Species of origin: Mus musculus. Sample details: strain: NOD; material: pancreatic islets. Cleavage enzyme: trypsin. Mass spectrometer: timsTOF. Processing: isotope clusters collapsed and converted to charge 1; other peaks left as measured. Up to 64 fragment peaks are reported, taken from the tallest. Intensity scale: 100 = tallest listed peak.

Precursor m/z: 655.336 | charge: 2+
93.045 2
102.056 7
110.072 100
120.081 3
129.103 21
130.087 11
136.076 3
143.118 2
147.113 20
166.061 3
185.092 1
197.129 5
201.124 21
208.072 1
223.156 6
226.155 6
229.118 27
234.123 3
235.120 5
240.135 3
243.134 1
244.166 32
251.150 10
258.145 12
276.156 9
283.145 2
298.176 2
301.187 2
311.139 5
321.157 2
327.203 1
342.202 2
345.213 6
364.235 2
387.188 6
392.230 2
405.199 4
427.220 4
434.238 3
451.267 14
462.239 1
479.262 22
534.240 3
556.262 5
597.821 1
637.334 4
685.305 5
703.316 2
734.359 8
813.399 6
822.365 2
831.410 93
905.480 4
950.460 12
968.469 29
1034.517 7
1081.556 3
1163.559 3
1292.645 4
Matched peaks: 147.113 = y1 +K, 276.156 = y2 +E, 405.199 = y3 +E, 534.240 = y4 +E, 734.359 = y6 +SL, 831.410 = y7 +P, 968.469 = y8 +H, 1081.556 = y9 +L, 597.821 = y10++ +L, 229.118 = b2 +DL, 342.202 = b3 +L, 479.262 = b4 +H, 905.480 = b8, 1034.517 = b9 +E, 1163.559 = b10 +E, 129.103 = y1-H2O, 130.087 = y1-NH3, 258.145 = y2-H2O, 387.188 = y3-H2O, 813.399 = y7-H2O, 950.460 = y8-H2O, 201.124 = a2, 451.267 = a4, 185.092 = int PS, 223.156 = int LH-CO, 235.120 = int HP, 243.134 = int LE, 251.150 = int LH, 298.176 = int PSL, 364.235 = int LLH, 427.220 = int PSLE, 556.262 = int PSLEE, 685.305 = int PSLEEE, 102.056 = imm. E, 110.072 = imm. H
First choice: DLLHPSLEEEK (prob. 0.99)
Elemental formula: C57H92N14O21; Backbone bonds with an ion: 9 of 10